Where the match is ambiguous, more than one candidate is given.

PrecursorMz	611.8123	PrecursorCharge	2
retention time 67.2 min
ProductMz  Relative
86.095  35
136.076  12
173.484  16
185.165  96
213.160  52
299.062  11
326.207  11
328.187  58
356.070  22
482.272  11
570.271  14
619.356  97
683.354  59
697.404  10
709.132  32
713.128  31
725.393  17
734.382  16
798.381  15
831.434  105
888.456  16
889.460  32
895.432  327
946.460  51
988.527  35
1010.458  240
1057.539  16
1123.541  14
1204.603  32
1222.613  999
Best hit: VLDPDLRM(ox)TF
Confidence in the match: secure, 99%
Explained intensity: 89%
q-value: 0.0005
Taxon: Homo sapiens
Observed mass: 1221.610 Da
Order not fixed by the main ion series: R7-T9
Fragment ions:
570.27  y4
683.35  y5
798.38  y6
895.43  y7
1010.46  y8
1123.54  y9
213.16  b2
328.19  b3
1057.54  b9
619.36  y5-CH4SO
734.38  y6-CH4SO
831.43  y7-CH4SO
946.46  y8-CH4SO
185.17  a2
1222.61  precursor
482.27  int PDLR
86.10  immonium L/I

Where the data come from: Organism(s): Homo sapiens. Conditions of this sample: run type: fraction series; strain: SK-N-MC expressing HLA-A*02:01; material: cells; health: Ewing sarcoma; treatment: untreated; extract: HLA class I peptides (bb7.2 immunoprecipitation); fraction: 9. Data were acquired on peptides that had not been treated with a protease. The mass spectrometer was Orbitrap Fusion.